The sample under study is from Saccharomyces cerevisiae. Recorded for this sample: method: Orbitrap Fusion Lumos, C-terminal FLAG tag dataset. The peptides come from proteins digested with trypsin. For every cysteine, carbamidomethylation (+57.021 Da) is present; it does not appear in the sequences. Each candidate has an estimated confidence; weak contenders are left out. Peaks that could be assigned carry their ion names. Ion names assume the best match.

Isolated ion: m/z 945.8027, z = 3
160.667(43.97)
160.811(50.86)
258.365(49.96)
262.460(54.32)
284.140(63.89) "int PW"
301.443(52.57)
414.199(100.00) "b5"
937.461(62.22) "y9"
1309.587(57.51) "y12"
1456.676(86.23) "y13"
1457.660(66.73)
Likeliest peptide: AGGDLIPWLISQQFQDEEFASLSGAR
Assignment confidence: 0.60
Competing matches: anything else 0.40
Precursor neutral mass: 2834.386 Da